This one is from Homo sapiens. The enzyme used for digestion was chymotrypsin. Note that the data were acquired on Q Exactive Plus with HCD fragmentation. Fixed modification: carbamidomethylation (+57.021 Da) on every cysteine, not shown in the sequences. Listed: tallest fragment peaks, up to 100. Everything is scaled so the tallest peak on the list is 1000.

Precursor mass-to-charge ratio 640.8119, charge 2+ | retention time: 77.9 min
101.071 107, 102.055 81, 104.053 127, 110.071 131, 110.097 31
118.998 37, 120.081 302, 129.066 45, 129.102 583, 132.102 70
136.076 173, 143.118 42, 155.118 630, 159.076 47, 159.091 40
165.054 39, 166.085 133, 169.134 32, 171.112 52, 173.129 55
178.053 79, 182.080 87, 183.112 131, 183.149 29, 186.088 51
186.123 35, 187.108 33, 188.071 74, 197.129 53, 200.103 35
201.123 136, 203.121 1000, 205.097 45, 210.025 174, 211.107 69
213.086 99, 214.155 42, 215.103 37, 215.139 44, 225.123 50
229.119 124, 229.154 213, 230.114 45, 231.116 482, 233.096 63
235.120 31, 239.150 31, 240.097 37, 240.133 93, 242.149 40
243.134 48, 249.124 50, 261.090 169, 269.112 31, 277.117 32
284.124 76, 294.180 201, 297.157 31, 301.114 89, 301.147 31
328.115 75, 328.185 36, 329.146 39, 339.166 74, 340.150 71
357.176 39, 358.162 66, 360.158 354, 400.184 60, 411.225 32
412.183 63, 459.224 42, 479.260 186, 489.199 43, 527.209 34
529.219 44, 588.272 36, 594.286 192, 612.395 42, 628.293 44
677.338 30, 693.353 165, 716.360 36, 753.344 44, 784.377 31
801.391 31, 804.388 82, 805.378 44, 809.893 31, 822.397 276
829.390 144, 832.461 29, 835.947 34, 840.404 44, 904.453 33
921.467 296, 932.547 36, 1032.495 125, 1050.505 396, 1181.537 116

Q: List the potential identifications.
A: VMEVEVDGQKF (99%)

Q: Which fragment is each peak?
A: 166.085 = y1, 294.180 = y2, 479.260 = y4, 594.286 = y5, 693.353 = y6, 822.397 = y7, 921.467 = y8, 1050.505 = y9, 1181.537 = y10, 231.116 = b2, 360.158 = b3, 459.224 = b4, 588.272 = b5, 804.388 = y7-H2O, 1032.495 = y9-H2O, 203.121 = a2, 186.088 = int GQ, 187.108 = int VD-CO, 201.123 = int EV-CO, 211.107 = int EV-H2O, 215.103 = int VD, 229.119 = int EV, 233.096 = int ME-CO, 261.090 = int ME, 301.114 = int DGQ, 328.185 = int VEV, 340.150 = int EVE-H2O, 358.162 = int EVE, 400.184 = int VDGQ, 489.199 = int MEVE, 101.071 = Imm-Q, 102.055 = Imm-E, 104.053 = Imm-M, 120.081 = Imm-F